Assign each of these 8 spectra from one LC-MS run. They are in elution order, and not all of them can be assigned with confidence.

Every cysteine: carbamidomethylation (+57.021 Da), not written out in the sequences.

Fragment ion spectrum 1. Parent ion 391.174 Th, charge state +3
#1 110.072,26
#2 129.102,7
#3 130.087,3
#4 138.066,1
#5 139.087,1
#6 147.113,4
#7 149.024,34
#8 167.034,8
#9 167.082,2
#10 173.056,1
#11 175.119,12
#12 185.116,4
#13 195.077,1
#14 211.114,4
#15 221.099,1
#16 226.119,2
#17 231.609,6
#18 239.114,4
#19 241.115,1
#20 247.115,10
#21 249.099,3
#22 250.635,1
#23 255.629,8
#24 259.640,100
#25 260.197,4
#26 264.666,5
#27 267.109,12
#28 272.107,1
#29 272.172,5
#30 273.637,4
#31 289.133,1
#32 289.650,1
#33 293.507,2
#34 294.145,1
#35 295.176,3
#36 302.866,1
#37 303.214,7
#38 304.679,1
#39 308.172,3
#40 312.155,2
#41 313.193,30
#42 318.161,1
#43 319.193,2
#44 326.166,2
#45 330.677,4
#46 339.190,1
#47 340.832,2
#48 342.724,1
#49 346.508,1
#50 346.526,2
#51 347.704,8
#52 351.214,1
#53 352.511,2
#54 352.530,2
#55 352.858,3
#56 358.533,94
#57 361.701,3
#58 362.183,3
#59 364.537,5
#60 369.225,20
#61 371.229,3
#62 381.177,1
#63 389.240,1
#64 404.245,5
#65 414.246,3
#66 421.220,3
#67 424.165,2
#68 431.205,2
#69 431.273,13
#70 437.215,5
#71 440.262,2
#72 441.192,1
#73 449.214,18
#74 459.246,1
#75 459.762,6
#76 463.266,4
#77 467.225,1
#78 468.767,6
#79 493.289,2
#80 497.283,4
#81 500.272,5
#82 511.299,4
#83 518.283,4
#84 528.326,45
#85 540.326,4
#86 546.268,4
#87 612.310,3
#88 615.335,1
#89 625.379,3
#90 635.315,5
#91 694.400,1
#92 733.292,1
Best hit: KCS[+79.9663]TPEEIK, 50%; alternatively KCST[+79.9663]PEEIK, 45%
Assigned peaks (best match): 129.10 y1-H2O, 500.27 y4-H2O, 147.11 y1, 518.28 y4, 260.20 y2, 371.23 y3-H2O, 130.09 y1-NH3, 308.17 y5++, 615.34 y5, 389.24 y3, 289.13 b2, 272.11 b2-NH3

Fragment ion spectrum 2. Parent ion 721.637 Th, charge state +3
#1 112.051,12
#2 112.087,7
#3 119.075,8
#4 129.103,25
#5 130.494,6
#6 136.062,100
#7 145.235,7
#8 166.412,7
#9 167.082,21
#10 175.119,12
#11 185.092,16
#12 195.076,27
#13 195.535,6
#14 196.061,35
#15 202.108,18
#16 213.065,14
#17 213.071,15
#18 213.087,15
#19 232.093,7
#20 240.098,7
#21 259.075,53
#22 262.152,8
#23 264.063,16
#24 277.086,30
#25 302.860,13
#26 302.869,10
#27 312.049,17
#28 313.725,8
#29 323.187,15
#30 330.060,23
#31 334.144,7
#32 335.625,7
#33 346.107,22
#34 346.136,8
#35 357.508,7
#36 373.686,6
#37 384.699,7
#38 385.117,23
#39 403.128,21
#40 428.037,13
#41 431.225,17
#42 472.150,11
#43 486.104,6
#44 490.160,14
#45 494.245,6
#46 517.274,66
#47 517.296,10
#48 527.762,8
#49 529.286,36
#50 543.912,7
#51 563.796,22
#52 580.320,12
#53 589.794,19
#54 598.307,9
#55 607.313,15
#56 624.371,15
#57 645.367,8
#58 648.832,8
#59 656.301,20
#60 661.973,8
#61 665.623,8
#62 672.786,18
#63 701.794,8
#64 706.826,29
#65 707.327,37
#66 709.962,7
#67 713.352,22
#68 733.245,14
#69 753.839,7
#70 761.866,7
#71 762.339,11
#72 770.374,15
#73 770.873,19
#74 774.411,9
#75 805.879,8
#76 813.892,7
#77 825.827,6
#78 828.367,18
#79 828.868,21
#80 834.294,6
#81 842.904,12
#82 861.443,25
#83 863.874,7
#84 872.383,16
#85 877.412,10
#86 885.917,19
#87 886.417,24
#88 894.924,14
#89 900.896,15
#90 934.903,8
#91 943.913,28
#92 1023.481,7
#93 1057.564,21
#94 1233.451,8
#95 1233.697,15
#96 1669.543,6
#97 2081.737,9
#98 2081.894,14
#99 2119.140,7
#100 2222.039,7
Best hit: EM[+15.9949]SGSNETSS[+79.9663]PVSEKPSASR, 95%
Assigned peaks: 517.27 y5, 259.08 b2-H2O, 707.33 y13++ isotope, 529.29 y10++, 277.09 b2, 706.83 y13++, 943.91 y18++, 861.44 y8, 346.11 b3-H2O, 563.80 y11-H3PO4++, 828.87 y15++ isotope, 1057.56 y10, 403.13 b4-H2O, 656.30 y12++, 828.37 y15++, 431.23 y8++, 323.19 y6++, 213.09 b2-CH4SO, 607.31 y12-H3PO4++, 733.25 b7-H2O, 490.16 b5-H2O, 894.92 y18-H3PO4++, 175.12 y1, 762.34 y14-H2O++, 774.41 y7, 645.37 y6, 346.14 internal SGSN, 934.90 y18-H2O++, 262.15 y2, 112.09 immonium R-NH3, 232.09 internal SGS, 834.29 b8-H2O

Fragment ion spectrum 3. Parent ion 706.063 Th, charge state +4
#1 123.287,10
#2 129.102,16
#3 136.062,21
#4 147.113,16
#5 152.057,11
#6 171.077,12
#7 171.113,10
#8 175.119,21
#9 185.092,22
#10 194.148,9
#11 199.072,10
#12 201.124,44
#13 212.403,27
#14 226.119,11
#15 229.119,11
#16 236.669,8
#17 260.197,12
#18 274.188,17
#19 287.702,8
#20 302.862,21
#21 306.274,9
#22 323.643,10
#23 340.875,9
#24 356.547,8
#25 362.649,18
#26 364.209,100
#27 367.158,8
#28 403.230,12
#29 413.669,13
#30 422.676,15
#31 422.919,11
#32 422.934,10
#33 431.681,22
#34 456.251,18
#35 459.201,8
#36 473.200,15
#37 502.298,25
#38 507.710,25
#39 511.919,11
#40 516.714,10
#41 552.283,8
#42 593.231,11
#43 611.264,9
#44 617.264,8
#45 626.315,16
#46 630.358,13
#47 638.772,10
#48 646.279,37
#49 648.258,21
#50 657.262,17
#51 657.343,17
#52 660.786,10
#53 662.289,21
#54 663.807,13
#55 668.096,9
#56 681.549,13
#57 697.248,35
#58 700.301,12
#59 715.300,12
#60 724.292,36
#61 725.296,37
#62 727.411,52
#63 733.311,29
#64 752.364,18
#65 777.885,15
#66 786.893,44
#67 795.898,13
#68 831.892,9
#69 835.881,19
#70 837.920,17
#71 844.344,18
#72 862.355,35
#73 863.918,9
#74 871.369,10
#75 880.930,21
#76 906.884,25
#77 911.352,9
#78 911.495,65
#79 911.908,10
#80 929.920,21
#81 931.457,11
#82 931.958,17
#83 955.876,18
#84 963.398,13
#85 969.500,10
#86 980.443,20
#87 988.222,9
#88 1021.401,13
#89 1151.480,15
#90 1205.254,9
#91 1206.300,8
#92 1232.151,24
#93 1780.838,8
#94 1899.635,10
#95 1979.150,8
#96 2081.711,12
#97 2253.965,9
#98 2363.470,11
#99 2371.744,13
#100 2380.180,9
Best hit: SRDESASETSTPSEHS[+79.9663]AAPSPQVEVR, 65%; alternatively SRDESASETSTPS[+79.9663]EHSAAPSPQVEVR, 30%
Assigned peaks (best match): 364.21 y6++, 911.50 y8, 727.41 y6, 786.89 y15-H3PO4++, 201.12 internal VE-CO, 646.28 b6, 724.29 b14-NH3++, 862.36 b8, 733.31 b7, 502.30 y4, 906.88 b18-H3PO4++, 185.09 internal PS, 431.68 b8++, 175.12 y1, 880.93 y17-H3PO4++, 929.92 y17++, 980.44 y18++, 835.88 y15++, 456.25 y8++, 844.34 b8-H2O, 955.88 b18++, 931.96 y18-H3PO4++ isotope, 274.19 y2, 1151.48 b11, 473.20 b9-H2O++, 422.68 b8-H2O++, 630.36 y5, 963.40 b9, 715.30 b7-H2O, 403.23 y3, 931.46 y18-H3PO4++, 226.12 internal PQ, 229.12 internal VE, 516.71 b10-H2O++, 871.37 b17-H3PO4++, 323.64 b6++, 911.35 b17-H2O++, 367.16 b7++

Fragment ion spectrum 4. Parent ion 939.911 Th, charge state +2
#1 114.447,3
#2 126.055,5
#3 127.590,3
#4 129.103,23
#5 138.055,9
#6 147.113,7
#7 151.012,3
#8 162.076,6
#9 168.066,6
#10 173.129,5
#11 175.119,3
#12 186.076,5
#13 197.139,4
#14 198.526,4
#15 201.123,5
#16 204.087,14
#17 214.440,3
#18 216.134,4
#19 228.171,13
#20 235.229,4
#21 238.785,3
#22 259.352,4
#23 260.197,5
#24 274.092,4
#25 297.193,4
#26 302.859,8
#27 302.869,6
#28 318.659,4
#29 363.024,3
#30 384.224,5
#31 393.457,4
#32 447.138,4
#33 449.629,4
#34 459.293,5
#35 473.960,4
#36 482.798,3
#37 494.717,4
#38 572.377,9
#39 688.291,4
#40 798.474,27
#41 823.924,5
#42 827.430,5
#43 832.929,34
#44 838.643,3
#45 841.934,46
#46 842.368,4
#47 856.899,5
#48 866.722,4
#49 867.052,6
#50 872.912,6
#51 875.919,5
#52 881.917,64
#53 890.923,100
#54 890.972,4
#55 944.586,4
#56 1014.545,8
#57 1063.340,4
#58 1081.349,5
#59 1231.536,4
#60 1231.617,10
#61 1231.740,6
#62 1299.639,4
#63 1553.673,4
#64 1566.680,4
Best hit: KVSS[+79.9663]SS[+79.9663]ESEPELAQLK, 30%; alternatively KVSS[+79.9663]S[+79.9663]SESEPELAQLK, 25%; alternatively KVS[+79.9663]SSS[+79.9663]ESEPELAQLK, 25%; alternatively KVS[+79.9663]SS[+79.9663]SESEPELAQLK, 15%
Assigned peaks (best match): 890.92 p-H3PO4++, 798.47 y7, 129.10 y1-H2O, 228.17 b2, 572.38 y5, 1014.55 y9, 147.11 y1, 459.29 y4, 1081.35 b9, 384.22 b4-H3PO4, 260.20 y2, 1063.34 b9-H2O, 1299.64 y12-H3PO4, 297.19 b3-H2O, 1553.67 y14-H3PO4

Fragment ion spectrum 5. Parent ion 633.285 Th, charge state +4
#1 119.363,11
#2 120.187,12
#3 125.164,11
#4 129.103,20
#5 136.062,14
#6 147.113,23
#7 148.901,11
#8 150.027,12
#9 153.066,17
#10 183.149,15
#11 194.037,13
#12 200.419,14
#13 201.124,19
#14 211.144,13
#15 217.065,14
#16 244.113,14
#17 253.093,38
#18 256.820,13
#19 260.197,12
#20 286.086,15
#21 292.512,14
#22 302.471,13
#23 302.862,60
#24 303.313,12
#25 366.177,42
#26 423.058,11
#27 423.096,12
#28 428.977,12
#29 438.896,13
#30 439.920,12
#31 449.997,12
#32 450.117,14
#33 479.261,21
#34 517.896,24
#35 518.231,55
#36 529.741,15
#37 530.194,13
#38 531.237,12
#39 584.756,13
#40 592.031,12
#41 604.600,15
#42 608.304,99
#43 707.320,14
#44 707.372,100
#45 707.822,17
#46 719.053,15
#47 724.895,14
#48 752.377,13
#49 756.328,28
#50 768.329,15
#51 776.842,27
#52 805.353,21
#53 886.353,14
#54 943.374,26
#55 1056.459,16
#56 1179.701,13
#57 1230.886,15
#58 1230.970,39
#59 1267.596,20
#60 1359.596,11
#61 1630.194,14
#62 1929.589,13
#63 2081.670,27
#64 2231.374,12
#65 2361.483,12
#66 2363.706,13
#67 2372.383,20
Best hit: DHIIEVVGSS[+79.9663]M[+15.9949]PLIGDHQDEDK, 45%; alternatively DHIIEVVGS[+79.9663]SM[+15.9949]PLIGDHQDEDK, 45%
Assigned peaks (best match): 707.37 b6, 608.30 b5, 366.18 b3, 253.09 b2, 943.37 y8, 147.11 y1, 479.26 b4, 129.10 y1-H2O, 707.82 y12++ isotope, 1056.46 y9, 707.32 y12++, 886.35 y7

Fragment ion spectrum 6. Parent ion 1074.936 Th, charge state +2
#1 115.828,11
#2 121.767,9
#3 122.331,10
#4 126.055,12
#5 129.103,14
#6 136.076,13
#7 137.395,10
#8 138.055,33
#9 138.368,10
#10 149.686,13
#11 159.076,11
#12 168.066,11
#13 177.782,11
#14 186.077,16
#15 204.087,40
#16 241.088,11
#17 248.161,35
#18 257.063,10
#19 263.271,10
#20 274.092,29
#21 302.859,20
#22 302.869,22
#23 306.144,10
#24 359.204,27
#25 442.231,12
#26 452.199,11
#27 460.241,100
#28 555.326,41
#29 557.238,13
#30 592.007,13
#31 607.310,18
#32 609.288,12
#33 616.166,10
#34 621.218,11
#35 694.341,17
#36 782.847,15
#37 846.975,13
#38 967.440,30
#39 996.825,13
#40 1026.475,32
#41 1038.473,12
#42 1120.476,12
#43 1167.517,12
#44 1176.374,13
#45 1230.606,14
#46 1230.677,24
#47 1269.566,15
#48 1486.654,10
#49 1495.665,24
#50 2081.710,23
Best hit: [-17.0265]-QFTQS[+79.9663]PETEASADSFPDTK, 85%
Assigned peaks: 460.24 y4, 248.16 y2, 967.44 y9, 607.31 y5, 694.34 y6, 129.10 y1-H2O, 557.24 b5-H3PO4, 1038.47 y10, 1167.52 y11, 442.23 y4-H2O

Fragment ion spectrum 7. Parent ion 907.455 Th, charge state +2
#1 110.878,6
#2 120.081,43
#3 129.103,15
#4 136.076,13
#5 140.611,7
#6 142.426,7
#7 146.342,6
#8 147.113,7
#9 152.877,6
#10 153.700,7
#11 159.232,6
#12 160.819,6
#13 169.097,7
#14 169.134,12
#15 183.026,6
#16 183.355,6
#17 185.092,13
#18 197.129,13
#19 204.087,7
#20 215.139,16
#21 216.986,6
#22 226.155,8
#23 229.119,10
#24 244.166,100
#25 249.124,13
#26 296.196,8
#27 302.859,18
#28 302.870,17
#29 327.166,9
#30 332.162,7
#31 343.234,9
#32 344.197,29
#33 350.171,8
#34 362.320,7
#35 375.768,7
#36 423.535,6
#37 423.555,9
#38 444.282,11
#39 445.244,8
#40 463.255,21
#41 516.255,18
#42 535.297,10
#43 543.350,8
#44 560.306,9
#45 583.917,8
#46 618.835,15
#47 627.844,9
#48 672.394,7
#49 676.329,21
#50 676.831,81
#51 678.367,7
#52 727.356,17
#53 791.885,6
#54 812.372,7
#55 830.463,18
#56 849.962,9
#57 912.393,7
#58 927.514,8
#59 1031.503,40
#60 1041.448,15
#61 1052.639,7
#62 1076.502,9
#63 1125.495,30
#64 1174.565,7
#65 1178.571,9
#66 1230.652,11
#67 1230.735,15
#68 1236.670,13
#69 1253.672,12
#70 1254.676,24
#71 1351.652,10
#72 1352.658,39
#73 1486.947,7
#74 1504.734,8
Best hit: ITFTPSS[+79.9663]GIASEVTVPK, 75%; alternatively ITFTPS[+79.9663]SGIASEVTVPK, 20%
Assigned peaks (best match): 244.17 y2, 120.08 immonium F, 344.20 b3-H2O, 676.33 y13++, 463.26 b4, 830.46 y8, 215.14 b2, 129.10 y1-H2O, 197.13 b2-H2O, 1253.67 y13-H3PO4, 444.28 y4, 535.30 y11-H3PO4++, 1351.65 y13, 560.31 b5, 343.23 y3, 350.17 internal TFT, 543.35 y5, 226.16 y2-H2O, 445.24 b4-H2O, 332.16 internal TFT-H2O, 147.11 y1, 672.39 y6

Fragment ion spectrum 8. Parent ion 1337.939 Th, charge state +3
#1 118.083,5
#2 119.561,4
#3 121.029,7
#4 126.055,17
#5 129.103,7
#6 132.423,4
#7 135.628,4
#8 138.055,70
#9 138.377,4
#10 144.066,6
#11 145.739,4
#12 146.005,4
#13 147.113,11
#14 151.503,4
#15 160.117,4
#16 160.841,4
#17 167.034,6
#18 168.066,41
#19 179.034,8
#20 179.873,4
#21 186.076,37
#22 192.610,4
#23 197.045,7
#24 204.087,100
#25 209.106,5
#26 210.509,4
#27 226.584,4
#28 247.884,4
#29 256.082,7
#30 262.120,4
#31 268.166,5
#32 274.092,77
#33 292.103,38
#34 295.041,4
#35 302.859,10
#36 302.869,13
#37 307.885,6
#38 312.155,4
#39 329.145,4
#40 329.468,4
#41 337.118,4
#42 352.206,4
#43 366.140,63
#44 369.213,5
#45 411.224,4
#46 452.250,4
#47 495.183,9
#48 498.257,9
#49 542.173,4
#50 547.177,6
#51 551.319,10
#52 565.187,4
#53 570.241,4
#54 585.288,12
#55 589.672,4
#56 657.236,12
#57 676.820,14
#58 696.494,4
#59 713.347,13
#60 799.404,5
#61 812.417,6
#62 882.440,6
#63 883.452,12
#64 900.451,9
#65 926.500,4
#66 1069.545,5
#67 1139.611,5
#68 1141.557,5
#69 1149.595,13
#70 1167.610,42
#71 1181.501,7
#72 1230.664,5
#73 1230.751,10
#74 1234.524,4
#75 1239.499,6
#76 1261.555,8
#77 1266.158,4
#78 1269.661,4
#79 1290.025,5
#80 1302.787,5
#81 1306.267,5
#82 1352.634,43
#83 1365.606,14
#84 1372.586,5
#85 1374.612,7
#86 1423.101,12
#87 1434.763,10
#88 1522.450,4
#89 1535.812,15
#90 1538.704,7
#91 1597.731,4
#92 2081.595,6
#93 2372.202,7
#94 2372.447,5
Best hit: GPSPLVTM[+15.9949]TPAVPAVTPVDEES[+79.9663]SDGEPDQEAVQSSTYK, 45%; alternatively GPSPLVTM[+15.9949]TPAVPAVTPVDEESS[+79.9663]DGEPDQEAVQSSTYK, 40%
Assigned peaks (best match): 1352.63 y12, 1167.61 b12, 1535.81 b16, 676.82 y12++, 1149.60 b12-H2O, 713.35 y6, 585.29 y5, 883.45 y8, 1423.10 y26++, 147.11 y1, 551.32 b6, 1434.76 b15, 900.45 b9, 498.26 y4, 129.10 y1-H2O, 1538.70 y14, 812.42 y7, 882.44 b9-H2O, 369.21 internal TPAV, 799.40 b8, 1139.61 a12, 268.17 internal PAV, 329.15 internal QEA, 411.22 y3, 312.16 internal PVD, 570.24 internal PVDEE, 452.25 b5

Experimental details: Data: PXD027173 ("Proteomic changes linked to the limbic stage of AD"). Organism(s): Homo sapiens. Cryostat sections lysed in SDS/DTT, alkylated, ethanol precipitated; lysines chemically acetylated with NAS-d3 for global/acetylome, or Fe(III)-IMAC phosphopeptide enrichment; tryptic digestion; nanoLC C18 on Q Exactive HF-X, top20 or top15 DDA. The sample: material: brain tissue, entorhinal cortex; clinical group: Alzheimer's disease (Braak stage III-IV); extract: Fe(III)-IMAC phosphopeptide enrichment. Protein cleavage by trypsin. How were the ions fragmented? By HCD.